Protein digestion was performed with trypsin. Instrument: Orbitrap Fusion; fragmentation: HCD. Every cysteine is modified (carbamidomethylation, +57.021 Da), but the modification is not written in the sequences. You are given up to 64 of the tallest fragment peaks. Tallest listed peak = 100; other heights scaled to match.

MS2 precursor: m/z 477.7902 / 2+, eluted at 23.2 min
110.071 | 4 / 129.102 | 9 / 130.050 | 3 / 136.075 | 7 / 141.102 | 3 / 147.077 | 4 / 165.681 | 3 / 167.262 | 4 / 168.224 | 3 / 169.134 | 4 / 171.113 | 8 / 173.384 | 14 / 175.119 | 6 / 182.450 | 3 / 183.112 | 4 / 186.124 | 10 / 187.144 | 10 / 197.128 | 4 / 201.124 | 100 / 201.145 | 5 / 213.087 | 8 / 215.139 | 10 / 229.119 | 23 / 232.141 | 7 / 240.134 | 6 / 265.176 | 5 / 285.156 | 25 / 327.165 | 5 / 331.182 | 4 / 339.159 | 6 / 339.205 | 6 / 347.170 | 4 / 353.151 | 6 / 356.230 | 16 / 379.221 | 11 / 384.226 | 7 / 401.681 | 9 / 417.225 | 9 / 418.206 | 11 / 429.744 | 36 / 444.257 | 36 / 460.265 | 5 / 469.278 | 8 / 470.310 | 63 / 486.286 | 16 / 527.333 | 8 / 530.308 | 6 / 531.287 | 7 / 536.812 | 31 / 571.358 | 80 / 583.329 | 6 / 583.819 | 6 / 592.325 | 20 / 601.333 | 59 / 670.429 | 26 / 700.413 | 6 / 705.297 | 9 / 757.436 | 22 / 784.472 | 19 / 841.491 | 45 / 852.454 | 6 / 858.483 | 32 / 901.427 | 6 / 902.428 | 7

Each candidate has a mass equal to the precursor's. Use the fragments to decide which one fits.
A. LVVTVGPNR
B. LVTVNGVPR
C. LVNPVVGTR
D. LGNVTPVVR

Answer: D
For the b and y ions, the match counts are 2 for A, 2 for B, 2 for C and 9 for D.

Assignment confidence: 99%
Annotation: b2 at 171.113, y1 at 175.119, b3 at 285.156, y3-NH3 at 356.230, b4 at 384.226, p-NH3++ at 469.278, y4 at 470.310, y5 at 571.358, y6 at 670.429, y7 at 784.472, y8 at 841.491
Likely co-fragmented peptide: DLETITGQKPATR (3+), giving b2 at 229.119, y4 at 444.257, y6 at 700.413, y7 at 757.436, y8 at 858.483